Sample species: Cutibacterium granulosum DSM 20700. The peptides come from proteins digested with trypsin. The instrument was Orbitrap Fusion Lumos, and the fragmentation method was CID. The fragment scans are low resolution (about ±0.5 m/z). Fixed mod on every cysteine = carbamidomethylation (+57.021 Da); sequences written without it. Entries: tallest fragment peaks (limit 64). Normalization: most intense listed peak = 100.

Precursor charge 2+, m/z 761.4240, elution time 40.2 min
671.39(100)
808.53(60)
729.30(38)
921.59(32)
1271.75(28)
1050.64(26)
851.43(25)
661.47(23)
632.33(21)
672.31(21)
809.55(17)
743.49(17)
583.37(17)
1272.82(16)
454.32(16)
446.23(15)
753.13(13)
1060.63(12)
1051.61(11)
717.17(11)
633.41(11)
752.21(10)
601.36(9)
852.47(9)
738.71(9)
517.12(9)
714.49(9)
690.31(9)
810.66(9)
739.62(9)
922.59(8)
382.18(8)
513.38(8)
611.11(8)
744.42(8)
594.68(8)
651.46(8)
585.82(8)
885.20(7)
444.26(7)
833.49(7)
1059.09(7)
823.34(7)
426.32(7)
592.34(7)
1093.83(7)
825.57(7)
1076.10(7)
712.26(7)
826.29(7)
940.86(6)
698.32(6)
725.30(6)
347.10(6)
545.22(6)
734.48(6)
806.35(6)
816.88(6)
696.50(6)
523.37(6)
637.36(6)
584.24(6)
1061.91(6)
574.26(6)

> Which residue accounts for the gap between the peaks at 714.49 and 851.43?
The difference is 136.94, which corresponds to histidine (H), residue mass 137.06.

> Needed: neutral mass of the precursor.
Evaluating 2 × (m/z − 1.00728) gives 1520.833 Da.

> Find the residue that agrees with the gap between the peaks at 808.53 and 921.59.
The match is leucine or isoleucine (L/I): gap 113.06, residue mass 113.08.

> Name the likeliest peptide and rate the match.
SITGIEIHPGATIGR
Conf.: 99%

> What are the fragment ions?
446.23: y4, 574.26: y6, 671.39: y7, 808.53: y8, 921.59: y9, 1050.64: y10, 611.11: y12++, 661.47: y13++, 601.36: b6, 714.49: b7, 851.43: b8, 454.32: b5-H2O, 583.37: b6-H2O, 696.50: b7-H2O, 833.49: b8-H2O, 444.26: a5, 584.24: b6-H2O isotope, 672.31: y7 isotope, 809.55: y8 isotope, 852.47: b8 isotope, 922.59: y9 isotope, 1051.61: y10 isotope

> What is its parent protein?
Serine acetyltransferase (H641_06238, U1GHF4), residues 74 to 88.

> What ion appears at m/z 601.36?
m/z 601.36 represents b6, namely the first 6 residues (SITGIE), charge 1+.

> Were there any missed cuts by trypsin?
None present.

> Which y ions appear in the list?
y4, y6, y7, y8, y9, y10, y12 and y13.